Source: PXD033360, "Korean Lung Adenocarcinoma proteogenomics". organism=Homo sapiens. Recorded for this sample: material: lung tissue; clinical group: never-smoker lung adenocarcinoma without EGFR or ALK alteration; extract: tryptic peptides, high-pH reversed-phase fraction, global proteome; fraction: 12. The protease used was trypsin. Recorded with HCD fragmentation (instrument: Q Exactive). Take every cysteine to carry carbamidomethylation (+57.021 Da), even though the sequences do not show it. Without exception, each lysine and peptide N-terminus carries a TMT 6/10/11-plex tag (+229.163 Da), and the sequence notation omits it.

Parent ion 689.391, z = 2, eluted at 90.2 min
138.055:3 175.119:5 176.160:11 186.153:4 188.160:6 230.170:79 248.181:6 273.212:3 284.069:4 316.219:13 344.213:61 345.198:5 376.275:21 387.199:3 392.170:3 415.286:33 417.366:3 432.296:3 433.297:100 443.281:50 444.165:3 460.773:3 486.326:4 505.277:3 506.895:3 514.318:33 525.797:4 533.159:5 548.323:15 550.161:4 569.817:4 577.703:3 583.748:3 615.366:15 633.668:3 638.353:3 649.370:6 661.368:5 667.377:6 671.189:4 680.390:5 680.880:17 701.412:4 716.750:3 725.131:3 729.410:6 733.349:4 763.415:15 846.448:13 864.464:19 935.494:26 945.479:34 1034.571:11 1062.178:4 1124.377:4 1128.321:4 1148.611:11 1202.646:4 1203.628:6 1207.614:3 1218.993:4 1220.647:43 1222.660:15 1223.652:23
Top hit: NVATNTDGK
Confidence: 99%
Modified residues: only the fixed ones | Matched intensity: 70% | Bond coverage: 8 of 8 | Protein's organism: Homo sapiens | Measured neutral mass: 1376.767 Da | Peptide ends: one end was not made by the enzyme
Ion assignments:
138.055 3 unknown
175.119 5 unknown
176.160 11 unknown
186.153 4 unknown
188.160 6 unknown
230.170 79 cleaved tag
248.181 6 unknown
273.212 3 unknown
284.069 4 unknown
316.219 13 a1
344.213 61 b1
345.198 5 unknown
376.275 21 y1
387.199 3 unknown
392.170 3 unknown
415.286 33 a2
417.366 3 unknown
432.296 3 unknown
433.297 100 y2
443.281 50 b2
444.165 3 unknown
460.773 3 unknown
486.326 4 a3
505.277 3 unknown
506.895 3 unknown
514.318 33 b3
525.797 4 unknown
533.159 5 unknown
548.323 15 y3
550.161 4 unknown
569.817 4 unknown
577.703 3 unknown
583.748 3 unknown
615.366 15 b4
633.668 3 unknown
638.353 3 unknown
649.370 6 y4
661.368 5 unknown
667.377 6 unknown
671.189 4 unknown
680.390 5 parent-H2O++
680.880 17 parent-NH3++
701.412 4 a5
716.750 3 unknown
725.131 3 unknown
729.410 6 b5
733.349 4 unknown
763.415 15 y5
846.448 13 y6-H2O
864.464 19 y6
935.494 26 y7
945.479 34 b7
1034.571 11 y8
1062.178 4 unknown
1124.377 4 unknown
1128.321 4 unknown
1148.611 11 unknown
1202.646 4 unknown
1203.628 6 unknown
1207.614 3 unknown
1218.993 4 unknown
1220.647 43 unknown
1222.660 15 unknown
1223.652 23 unknown